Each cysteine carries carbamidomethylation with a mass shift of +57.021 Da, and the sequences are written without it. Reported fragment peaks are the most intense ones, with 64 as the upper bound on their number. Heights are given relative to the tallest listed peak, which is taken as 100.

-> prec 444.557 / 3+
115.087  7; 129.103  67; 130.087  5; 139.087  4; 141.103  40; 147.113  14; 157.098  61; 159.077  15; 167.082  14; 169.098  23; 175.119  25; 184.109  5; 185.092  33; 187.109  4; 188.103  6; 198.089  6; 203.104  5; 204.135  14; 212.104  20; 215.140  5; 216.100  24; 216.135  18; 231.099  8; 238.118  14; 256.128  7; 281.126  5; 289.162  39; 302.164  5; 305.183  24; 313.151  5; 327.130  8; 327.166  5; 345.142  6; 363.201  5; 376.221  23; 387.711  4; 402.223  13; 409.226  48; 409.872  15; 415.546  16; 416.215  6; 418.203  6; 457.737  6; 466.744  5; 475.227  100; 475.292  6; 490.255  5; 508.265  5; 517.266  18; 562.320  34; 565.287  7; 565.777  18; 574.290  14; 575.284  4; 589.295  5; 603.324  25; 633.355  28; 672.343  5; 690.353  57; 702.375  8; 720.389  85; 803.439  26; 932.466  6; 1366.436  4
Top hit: SPNTELSKGENR
Confidence: near certain
PTMs: none
Chemical formula: C53H90N18O22
Theoretical neutral mass: 1330.6477 Da
Bonds covered: 11 of 11
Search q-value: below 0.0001
Species: Neurospora crassa
Measured neutral mass: 1330.649 Da
Stretches of unproven order: none
Peak labels:
115.087  7 (?); 129.103  67 (?); 130.087  5 (?); 139.087  4 (?); 141.103  40 (?); 147.113  14 (?); 157.098  61 (a2); 159.077  15 (?); 167.082  14 (b2-H2O); 169.098  23 (?); 175.119  25 (y1); 184.109  5 (PN-CO internal); 185.092  33 (b2); 187.109  4 (?); 188.103  6 (NT-CO internal); 198.089  6 (NT-H2O internal); 203.104  5 (TE-CO internal); 204.135  14 (?); 212.104  20 (PN internal); 215.140  5 (?); 216.100  24 (NT internal); 216.135  18 (SK internal); 231.099  8 (TE internal); 238.118  14 (y4(2+)); 256.128  7 (?); 281.126  5 (b3-H2O); 289.162  39 (y2); 302.164  5 (y5(2+)); 305.183  24 (?); 313.151  5 (PNT internal); 327.130  8 (NTE-H2O internal); 327.166  5 (?); 345.142  6 (NTE internal); 363.201  5 (?); 376.221  23 (?); 387.711  4 (?); 402.223  13 (y7(2+)); 409.226  48 (?); 409.872  15 (?); 415.546  16 (y11(3+)); 416.215  6 (?); 418.203  6 (y3); 457.737  6 (b9(2+)); 466.744  5 (y8(2+)); 475.227  100 (y4); 475.292  6 (?); 490.255  5 (?); 508.265  5 (y9-H2O(2+)); 517.266  18 (y9(2+)); 562.320  34 (?); 565.287  7 (y10-H2O(2+)); 565.777  18 (y10-NH3(2+)); 574.290  14 (y10(2+)); 575.284  4 (?); 589.295  5 (?); 603.324  25 (y5); 633.355  28 (?); 672.343  5 (y6-H2O); 690.353  57 (y6); 702.375  8 (?); 720.389  85 (?); 803.439  26 (y7); 932.466  6 (?); 1366.436  4 (?)

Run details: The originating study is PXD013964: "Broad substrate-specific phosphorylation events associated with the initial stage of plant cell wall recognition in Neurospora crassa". The sample derives from Neurospora crassa. Sample details: strain: FGSC 2489; genotype: wild type; medium: Vogel's salts, pre-grown on 2% sucrose; treatment: D-xylose; dose: 2 mM; time: 2 minute. Digestion: trypsin. Mass spectrometer used: Q Exactive.